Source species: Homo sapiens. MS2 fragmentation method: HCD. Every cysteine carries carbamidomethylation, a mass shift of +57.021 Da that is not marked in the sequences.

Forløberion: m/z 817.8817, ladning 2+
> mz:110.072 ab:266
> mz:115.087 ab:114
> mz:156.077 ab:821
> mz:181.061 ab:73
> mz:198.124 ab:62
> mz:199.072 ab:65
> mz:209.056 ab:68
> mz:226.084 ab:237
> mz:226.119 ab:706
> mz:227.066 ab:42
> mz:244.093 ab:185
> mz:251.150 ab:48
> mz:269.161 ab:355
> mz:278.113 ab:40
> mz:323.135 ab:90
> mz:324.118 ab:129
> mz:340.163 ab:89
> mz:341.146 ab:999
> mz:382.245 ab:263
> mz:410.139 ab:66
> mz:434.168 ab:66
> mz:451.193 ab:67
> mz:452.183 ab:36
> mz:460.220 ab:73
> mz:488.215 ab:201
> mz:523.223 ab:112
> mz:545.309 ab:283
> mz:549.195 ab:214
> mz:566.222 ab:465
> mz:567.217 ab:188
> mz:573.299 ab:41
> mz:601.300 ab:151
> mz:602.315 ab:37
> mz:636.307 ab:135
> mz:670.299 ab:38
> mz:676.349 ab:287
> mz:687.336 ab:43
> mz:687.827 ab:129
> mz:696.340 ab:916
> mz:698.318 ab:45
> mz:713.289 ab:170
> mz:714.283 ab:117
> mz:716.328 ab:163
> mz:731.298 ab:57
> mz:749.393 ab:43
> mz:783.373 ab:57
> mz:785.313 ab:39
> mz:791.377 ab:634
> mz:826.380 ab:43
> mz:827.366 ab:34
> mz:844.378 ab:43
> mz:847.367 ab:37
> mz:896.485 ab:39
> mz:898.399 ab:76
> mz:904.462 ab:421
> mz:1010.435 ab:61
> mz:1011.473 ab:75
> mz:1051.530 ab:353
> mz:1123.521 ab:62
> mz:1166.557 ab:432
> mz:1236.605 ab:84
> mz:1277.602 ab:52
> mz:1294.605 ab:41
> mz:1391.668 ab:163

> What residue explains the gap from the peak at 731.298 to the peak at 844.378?
The gap equals 113.080 and corresponds to leucine or isoleucine (L/I), which has a residue mass of 113.084.

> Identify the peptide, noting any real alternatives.
ENPQDFIDMYLLH, probability 99%

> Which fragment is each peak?
156.077	y1
269.161	y2
382.245	y3
545.309	y4
676.349	y5
791.377	y6
904.462	y7
1051.530	y8
1166.557	y9
1294.605	y10
1391.668	y11
696.340	y11^2
244.093	b2
341.146	b3
731.298	b6
844.378	b7
251.150	y2-18
687.336	y11-18^2
687.827	y11-17^2
226.084	b2-18
227.066	b2-17
323.135	b3-18
324.118	b3-17
451.193	b4-18
452.183	b4-17
566.222	b5-18
713.289	b6-18
826.380	b7-18
827.366	b7-17
198.124	int PQ-28
226.119	int PQ
340.163	int NPQ
410.139	int DMY
488.215	int PQDF
523.223	int IDMY
601.300	int PQDFI
716.328	int PQDFID
110.072	immonium H

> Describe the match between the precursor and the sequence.
A theoretical m/z of 817.8796 puts the error at +2.6 ppm.

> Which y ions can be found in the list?
y1, y2, y3, y4, y5, y6, y7, y8, y9, y10 and y11.